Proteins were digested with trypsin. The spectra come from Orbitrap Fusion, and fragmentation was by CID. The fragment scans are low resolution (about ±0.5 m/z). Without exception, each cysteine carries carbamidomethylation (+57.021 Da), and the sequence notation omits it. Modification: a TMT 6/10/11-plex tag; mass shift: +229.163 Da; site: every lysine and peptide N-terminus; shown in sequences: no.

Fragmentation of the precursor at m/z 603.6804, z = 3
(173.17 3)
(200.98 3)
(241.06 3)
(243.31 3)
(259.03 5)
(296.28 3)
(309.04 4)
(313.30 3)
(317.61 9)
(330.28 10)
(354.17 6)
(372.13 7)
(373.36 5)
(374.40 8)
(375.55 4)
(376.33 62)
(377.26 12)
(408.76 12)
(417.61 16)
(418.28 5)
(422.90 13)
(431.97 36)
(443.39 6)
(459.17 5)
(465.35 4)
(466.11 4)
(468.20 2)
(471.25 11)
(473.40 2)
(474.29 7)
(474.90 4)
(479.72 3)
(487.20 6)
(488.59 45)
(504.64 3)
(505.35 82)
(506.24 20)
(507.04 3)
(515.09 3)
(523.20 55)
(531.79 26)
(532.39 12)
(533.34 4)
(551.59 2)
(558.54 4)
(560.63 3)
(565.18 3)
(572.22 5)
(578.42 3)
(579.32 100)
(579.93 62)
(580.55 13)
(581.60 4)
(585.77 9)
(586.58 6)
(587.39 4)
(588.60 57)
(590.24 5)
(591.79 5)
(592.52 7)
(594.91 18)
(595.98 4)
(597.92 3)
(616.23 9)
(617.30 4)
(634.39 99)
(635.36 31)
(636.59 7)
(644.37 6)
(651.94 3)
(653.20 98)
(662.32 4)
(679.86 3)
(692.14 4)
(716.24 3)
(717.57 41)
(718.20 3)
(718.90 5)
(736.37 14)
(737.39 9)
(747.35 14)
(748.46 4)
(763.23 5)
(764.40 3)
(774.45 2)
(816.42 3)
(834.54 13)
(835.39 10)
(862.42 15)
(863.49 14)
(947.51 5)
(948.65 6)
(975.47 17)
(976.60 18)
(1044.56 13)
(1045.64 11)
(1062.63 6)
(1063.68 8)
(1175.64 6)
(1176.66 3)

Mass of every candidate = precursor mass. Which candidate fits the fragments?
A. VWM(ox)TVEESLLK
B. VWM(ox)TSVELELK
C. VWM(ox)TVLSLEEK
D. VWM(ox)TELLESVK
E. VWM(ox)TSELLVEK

VWM(ox)TVLSLEEK (C). Matched b and y fragment ions: 7 for A, 4 for B, 17 for C, 6 for D and 6 for E.

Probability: 99%
Matched peaks: 317.61 = y_3++; 374.40 = y_4++; 376.33 = y_1+; 377.26 = y_1+ 13C; 408.76 = y_5-H2O++; 417.61 = y_5++; 422.90 = b_5-H2O++; 431.97 = b_5++; 474.29 = y_6++; 488.59 = b_6++; 505.35 = y_2+; 506.24 = y_2+ 13C; 531.79 = b_7++; 579.32 = b_8-H2O++; 588.60 = b_8++; 616.23 = y_3-H2O+; 634.39 = y_3+; 635.36 = y_3+ 13C; 653.20 = b_9++; 662.32 = b_3+; 717.57 = b_10++; 747.35 = y_4+; 748.46 = y_4+ 13C; 834.54 = y_5+; 862.42 = b_5+; 947.51 = y_6+; 975.47 = b_6+; 1044.56 = b_7-H2O+; 1062.63 = b_7+; 1175.64 = b_8+; 1176.66 = b_8+ 13C